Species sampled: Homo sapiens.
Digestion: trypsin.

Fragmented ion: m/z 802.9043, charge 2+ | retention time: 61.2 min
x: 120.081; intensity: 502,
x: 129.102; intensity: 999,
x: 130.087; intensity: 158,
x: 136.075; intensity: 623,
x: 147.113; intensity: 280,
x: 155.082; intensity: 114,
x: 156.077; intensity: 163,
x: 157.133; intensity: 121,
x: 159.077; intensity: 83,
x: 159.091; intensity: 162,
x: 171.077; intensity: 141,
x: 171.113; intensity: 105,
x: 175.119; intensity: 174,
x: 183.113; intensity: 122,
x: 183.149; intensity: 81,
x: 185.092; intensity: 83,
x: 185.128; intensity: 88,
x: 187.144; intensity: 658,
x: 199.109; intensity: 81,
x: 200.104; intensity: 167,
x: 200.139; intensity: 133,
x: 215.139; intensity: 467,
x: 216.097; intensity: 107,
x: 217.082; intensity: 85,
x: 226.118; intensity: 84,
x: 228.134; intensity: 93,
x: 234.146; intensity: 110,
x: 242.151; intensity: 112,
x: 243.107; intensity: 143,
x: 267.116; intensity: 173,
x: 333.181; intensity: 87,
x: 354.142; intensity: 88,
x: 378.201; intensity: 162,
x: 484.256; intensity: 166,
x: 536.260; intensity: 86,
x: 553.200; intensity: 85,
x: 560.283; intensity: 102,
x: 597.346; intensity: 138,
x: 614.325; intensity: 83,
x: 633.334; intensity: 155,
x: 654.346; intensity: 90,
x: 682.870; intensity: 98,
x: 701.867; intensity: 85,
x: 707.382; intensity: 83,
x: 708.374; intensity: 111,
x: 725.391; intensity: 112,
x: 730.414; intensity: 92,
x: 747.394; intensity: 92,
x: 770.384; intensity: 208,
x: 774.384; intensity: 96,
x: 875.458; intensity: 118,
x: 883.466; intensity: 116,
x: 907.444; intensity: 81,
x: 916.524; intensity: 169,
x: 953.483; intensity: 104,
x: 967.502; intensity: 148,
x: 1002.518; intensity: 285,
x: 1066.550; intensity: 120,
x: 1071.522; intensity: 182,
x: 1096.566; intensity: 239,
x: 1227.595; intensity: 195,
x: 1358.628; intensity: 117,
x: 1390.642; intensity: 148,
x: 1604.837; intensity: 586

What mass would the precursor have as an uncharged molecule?
The expression (m/z − 1.00728) × 2 evaluates to 1603.794 Da.

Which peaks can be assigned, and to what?
ion	m/z
y1	156.08
y2	243.11
y4	484.26
y5	597.35
y6	725.39
y8	967.50
y9	1096.57
y10	1227.60
y11	1390.64
b2	215.14
b3	378.20
y3-17	354.14
y6-18	707.38
y6-17	708.37
a2	187.14
immonium Y	136.08

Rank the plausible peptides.
TLYMEEIQLLQSH (0.99)

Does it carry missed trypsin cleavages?
Missed cleavages: none.

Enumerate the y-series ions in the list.
y1, y2, y4, y5, y6, y8, y9, y10 and y11.

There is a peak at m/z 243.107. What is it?
The peak at m/z 243.107 is the ion y2, which here means the last 2 residues (SH), charge 1+.

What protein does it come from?
Keratin, type II cuticular Hb4 (KRT84, Q9NSB2), residues 300 to 312.